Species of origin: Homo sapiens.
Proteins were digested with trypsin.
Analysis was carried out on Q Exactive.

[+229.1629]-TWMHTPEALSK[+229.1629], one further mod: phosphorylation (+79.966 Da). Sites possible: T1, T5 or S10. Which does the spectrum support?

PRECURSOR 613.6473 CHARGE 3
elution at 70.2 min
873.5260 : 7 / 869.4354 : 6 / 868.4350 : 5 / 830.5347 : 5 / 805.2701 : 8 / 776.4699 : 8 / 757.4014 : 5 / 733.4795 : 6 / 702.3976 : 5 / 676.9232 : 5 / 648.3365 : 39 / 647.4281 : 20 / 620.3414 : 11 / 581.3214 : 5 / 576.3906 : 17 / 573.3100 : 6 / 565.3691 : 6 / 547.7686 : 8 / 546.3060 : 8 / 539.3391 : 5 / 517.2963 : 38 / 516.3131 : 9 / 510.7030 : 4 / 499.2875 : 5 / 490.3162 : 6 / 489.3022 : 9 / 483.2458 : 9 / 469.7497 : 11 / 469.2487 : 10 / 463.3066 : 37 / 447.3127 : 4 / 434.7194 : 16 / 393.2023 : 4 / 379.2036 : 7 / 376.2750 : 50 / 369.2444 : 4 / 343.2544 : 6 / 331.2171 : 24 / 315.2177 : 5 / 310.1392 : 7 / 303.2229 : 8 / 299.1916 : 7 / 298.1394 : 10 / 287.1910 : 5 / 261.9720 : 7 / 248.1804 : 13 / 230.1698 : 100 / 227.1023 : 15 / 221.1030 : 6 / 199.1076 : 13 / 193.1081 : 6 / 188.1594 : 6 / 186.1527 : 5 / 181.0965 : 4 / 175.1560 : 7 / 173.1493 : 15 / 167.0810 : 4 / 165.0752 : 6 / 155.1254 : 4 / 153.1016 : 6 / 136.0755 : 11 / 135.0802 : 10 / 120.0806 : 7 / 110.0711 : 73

The fragment evidence, b1 at 331.2171, b2 at 517.2963 and b3 at 648.3365, agrees with T5 but not with T1. What is seen for y2 at 463.3066, y3 at 576.3906 and y4 at 647.4281 fits T5 and does not fit S10. The modified residue is T5: [+229.1629]-TWMHT[+79.9663]PEALSK[+229.1629].

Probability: 99%
Peak assignments:
ion	m/z
immonium H	110.0711
internal-PE-CO	199.1076
internal-PE	227.1023
tag ion	230.1698
internal-PEA	298.1394
a1	303.2229
b1	331.2171
y1	376.2750
b4++	393.2023
b5-H3PO4++	434.7194
y2	463.3066
b6-H3PO4++	483.2458
a2	489.3022
b2-H2O	499.2875
b2	517.2963
b7-H3PO4++	547.7686
y3	576.3906
a3	620.3414
y4	647.4281
b3	648.3365
y5	776.4699
b5-H3PO4	868.4350
b5-H3PO4 iso1	869.4354
y6	873.5260